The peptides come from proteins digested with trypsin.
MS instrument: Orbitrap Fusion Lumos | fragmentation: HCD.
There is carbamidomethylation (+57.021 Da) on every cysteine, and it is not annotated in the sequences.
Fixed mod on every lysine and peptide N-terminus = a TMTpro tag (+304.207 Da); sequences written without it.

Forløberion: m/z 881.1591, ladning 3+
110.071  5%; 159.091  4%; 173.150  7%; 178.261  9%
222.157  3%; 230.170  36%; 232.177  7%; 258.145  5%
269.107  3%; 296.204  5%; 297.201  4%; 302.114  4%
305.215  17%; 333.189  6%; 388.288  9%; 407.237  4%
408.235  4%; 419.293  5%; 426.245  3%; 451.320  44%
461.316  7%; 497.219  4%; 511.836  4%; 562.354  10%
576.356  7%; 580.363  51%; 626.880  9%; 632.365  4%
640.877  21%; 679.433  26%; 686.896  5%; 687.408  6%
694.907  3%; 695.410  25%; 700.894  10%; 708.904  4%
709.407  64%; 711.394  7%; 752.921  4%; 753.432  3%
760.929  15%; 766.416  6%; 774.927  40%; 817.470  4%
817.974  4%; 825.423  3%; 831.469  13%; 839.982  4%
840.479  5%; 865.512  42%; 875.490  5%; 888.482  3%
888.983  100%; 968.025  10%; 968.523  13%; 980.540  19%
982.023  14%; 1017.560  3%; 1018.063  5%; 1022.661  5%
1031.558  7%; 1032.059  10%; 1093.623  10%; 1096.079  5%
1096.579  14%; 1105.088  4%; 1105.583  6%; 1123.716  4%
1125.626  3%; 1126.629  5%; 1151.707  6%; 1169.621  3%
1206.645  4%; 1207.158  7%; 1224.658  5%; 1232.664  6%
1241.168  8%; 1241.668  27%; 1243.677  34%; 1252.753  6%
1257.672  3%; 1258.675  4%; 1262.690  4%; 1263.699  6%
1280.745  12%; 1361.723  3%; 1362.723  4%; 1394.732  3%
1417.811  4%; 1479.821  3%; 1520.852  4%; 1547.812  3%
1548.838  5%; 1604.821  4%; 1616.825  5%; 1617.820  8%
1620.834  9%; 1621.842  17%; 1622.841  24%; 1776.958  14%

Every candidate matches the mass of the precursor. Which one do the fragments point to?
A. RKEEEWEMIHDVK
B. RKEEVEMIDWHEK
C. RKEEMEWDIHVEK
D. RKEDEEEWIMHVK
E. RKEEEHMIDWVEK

E fits best. Compare the matched b and y ions: 10 for A, 9 for B, 11 for C, 5 for D and 25 for E.

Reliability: 0.99
What each peak is: 110.071 immonium H, 159.091 immonium W, 269.107 internal-HM, 302.114 internal-DW, 305.215 intact tag, 451.320 y1, 461.316 b1, 497.219 internal-HMID, 511.836 b3^2, 562.354 y2-H2O, 576.356 b4^2, 580.363 y2, 632.365 b5-NH3^2, 640.877 b5^2, 679.433 y3, 700.894 b6-NH3^2, 709.407 b6^2, 766.416 b7-NH3^2, 774.927 b7^2, 831.469 b8^2, 865.512 y4, 875.490 precursor-NH3^3, 888.983 b9^2, 980.540 y5, 982.023 b10^2, 1022.661 b3, 1031.558 b11^2, 1032.059 b11^2 isotope, 1093.623 y6, 1096.079 b12^2, 1096.579 b12^2 isotope, 1123.716 a4, 1151.707 b4, 1206.645 y7-H2O, 1224.658 y7, 1252.753 a5, 1280.745 b5, 1361.723 y8, 1362.723 y8 isotope, 1417.811 b6, 1520.852 a7, 1548.838 b7, 1776.958 b9